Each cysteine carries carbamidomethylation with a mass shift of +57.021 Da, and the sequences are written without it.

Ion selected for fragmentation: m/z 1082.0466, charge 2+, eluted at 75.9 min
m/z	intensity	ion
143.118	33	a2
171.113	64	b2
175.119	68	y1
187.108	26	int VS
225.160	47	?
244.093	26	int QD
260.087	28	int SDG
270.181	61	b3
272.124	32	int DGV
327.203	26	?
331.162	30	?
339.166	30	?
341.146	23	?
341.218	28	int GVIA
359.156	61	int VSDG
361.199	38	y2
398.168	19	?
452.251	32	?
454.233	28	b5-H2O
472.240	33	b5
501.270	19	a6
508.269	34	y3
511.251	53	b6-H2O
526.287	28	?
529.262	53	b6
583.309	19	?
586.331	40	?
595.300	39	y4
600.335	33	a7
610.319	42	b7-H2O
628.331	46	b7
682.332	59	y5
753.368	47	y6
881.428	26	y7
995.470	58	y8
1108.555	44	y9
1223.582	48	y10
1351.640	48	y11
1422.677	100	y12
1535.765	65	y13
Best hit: GLVSDGVIAQDINQASSFWR
Estimated confidence: confident, 99%
Modifications: none
Elemental formula: C95H147N27O31
Monoisotopic mass: 2162.0756 Da
Cleavages seen: 17 of 19
Observed mass: 2162.079 Da

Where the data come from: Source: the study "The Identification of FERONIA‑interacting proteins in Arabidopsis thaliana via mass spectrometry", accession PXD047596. Sample: Arabidopsis thaliana. Enzymatic digestion was performed using trypsin. Instrument: Q Exactive HF-X, HCD.